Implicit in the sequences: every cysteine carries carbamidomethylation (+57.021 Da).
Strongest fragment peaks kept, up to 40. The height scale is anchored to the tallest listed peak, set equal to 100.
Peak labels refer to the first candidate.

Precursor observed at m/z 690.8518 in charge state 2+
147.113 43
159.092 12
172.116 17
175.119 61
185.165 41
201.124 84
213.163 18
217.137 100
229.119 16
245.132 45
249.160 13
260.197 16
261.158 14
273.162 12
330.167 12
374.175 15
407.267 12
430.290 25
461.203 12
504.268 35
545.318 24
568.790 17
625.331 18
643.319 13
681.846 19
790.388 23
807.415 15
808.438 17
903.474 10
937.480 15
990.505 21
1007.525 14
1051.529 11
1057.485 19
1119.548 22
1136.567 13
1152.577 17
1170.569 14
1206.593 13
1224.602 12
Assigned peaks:
  175.119 y(1) +R
  430.290 y(3) +VR
  545.318 y(4) +D
  807.415 y(6) +FD
  1007.525 y(8) +SL
  504.268 y(8) 2+
  1136.567 y(9) +E
  568.790 y(9) 2+
  625.331 y(10) 2+ +L
  245.132 b(2) +ML
  374.175 b(3) +E
  461.203 b(4) +S
  1206.593 b(10)
  643.319 y(5)-NH3
  790.388 y(6)-NH3
  903.474 y(7)-NH3
  990.505 y(8)-NH3
  1119.548 y(9)-NH3
  217.137 a(2)
  681.846 precursor-H2O 2+
  201.124 internal SL
  261.158 internal LF
  330.167 internal LES
Candidate sequences: {"MLESLFDDVRR": "confident"}
Calculated monoisotopic mass: 1379.6867 Da
Backbone bonds with an ion: 8 of 10
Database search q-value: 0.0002
From protein: Signal peptidase complex catalytic subunit SEC11 (692977, Q2F5L1)
Protein positions: 1-11
Protein's organism: Bombyx mori
Order taken from the database: F6-D7, V9-R10

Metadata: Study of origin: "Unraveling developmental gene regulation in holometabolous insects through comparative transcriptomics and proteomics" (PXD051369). Source organism: Bombyx mori. The proteins were cleaved with trypsin. The peptide ions were fragmented by HCD; the mass spectrometer was Orbitrap Exploris 480.